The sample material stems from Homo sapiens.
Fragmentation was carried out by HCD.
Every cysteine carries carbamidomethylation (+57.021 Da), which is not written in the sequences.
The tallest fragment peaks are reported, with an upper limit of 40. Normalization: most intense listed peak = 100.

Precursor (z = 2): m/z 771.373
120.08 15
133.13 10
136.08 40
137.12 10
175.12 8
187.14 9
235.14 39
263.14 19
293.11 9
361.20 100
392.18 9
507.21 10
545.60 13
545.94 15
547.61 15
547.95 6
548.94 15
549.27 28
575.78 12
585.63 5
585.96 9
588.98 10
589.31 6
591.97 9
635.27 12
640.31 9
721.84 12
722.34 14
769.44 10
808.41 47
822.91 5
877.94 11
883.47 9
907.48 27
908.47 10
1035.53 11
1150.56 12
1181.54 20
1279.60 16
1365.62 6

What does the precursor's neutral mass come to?
It comes to 1540.731 Da, via (m/z − 1.00728) × 2.

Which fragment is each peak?
175.12 is y1, 361.20 is y2, 808.41 is y6, 907.48 is y7, 1035.53 is y8, 1150.56 is y9, 575.78 is y9 2+, 1279.60 is y10, 640.31 is y10 2+, 721.84 is y11 2+, 263.14 is b2, 392.18 is b3, 507.21 is b4, 635.27 is b5, 1181.54 is b10, 235.14 is a2, 293.11 is int(YE), 120.08 is immonium F, 136.08 is immonium Y, 722.34 is y11 2+ isotope

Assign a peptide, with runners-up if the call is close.
#1 VYEDQVGKFDWR	very high, 99%

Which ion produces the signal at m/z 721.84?
The identity of the m/z 721.84 peak is y11 2+: the last 11 residues (YEDQVGKFDWR), charge 2+.